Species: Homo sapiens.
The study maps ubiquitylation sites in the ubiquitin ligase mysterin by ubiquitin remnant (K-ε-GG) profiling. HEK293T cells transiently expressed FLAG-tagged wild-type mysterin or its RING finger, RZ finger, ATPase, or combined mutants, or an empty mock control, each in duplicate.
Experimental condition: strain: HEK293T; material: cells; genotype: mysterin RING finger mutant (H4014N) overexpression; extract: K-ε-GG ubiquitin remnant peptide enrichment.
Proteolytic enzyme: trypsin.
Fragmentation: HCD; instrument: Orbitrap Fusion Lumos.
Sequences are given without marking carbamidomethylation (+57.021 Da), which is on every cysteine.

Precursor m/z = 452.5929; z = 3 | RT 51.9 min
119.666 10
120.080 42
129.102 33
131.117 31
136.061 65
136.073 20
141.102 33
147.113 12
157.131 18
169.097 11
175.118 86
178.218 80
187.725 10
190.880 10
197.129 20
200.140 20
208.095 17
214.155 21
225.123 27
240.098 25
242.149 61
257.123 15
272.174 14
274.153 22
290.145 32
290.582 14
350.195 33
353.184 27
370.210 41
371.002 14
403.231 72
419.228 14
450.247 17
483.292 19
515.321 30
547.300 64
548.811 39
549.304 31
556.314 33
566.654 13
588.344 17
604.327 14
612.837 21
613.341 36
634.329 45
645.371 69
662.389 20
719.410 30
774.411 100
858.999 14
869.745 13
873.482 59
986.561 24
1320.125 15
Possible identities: {"LQQLVEK[GG]IDR": "99%"}
Mods: a diglycine remnant of ubiquitin on K7
Elemental formula: C58H102N18O19
Precursor mass error: +0.0 ppm
Explained intensity: 47%
Bond coverage: 8 of 9
Protein match: Sal-like protein 2 (SALL2, Q9Y467)
Measured neutral mass: 1354.757 Da
Order taken from the database: L1-Q2
Peak annotations: 175.118 is y1, 214.155 is a2, 225.123 is b2-NH3, 242.149 is b2, 257.123 is int QQ, 290.145 is y2, 353.184 is b3-NH3, 370.210 is b3, 403.231 is y3, 483.292 is b4, 548.811 is y8-H2O²⁺, 549.304 is y8-NH3²⁺, 612.837 is y9-H2O²⁺, 613.341 is y9-NH3²⁺, 645.371 is y4, 774.411 is y5, 873.482 is y6, 986.561 is y7